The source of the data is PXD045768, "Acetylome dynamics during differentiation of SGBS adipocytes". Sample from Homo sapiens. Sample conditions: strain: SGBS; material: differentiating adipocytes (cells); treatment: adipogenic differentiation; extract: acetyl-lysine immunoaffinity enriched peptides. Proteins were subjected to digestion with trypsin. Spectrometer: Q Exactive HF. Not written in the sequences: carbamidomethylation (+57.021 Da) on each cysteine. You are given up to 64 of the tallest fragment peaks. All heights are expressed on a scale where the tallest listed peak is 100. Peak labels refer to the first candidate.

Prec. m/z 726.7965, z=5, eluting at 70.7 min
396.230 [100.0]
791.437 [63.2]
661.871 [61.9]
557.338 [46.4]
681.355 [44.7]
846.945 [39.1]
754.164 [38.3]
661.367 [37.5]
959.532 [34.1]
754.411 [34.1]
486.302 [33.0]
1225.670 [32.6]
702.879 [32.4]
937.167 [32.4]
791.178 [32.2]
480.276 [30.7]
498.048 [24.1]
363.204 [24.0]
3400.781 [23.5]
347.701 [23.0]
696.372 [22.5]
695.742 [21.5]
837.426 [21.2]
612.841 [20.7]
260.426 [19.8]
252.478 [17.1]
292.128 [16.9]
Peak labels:
486.30  y4
557.34  y5 +A
347.70  y6++ +H
791.44  y7 +P
396.23  y7++
959.53  y9 +PA
480.28  y9++
612.84  y12++ +PPA
661.37  y13++ +P
292.13  internal SFG
Proposed sequence: VGINSFGFGGSNVHIILRPNTQPPPAPAPHATLPR
Confidence in the match: about even
Not ruled out: none in contention
Precursor neutral mass: 3628.946 Da